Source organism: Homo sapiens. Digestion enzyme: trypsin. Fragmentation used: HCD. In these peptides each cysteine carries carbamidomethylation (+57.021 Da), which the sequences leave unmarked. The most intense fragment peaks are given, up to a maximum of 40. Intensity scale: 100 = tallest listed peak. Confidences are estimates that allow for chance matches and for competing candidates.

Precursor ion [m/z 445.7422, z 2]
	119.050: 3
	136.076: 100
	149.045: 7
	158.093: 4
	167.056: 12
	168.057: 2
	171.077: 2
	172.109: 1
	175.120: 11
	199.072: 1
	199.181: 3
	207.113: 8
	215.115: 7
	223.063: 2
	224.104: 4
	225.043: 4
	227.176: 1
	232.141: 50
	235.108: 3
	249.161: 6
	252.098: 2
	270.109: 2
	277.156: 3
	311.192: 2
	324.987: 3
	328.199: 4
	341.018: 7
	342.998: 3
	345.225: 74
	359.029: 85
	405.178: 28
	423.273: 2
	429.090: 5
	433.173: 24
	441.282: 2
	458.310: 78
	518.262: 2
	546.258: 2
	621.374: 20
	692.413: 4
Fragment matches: 136.076 Imm-Y | 158.093 y1-17 | 171.077 a2 | 175.120 y1 | 199.072 b2 | 199.181 int. LL-28 | 207.113 int. AY-28 | 215.115 y2-17 | 227.176 int. LL | 232.141 y2 | 235.108 int. AY | 249.161 int. YL-28 | 252.098 b3-18 | 270.109 b3 | 277.156 int. YL | 311.192 y5(2+) | 328.199 y3-17 | 345.225 y3 | 405.178 a4 | 433.173 b4 | 441.282 y4-17 | 458.310 y4 | 518.262 a5 | 546.258 b5 | 621.374 y5 | 692.413 y6
Candidates, best first:
1. (-17.03)-QSAYLLGR (firm)
Molecular formula: C40H63N11O12
Explained intensity: 76%
Bond coverage: 6 of 7
Protein match: Smad nuclear-interacting protein 1 (SNIP1, Q8TAD8)
Protein positions: 278-285
Measured neutral mass: 889.470 Da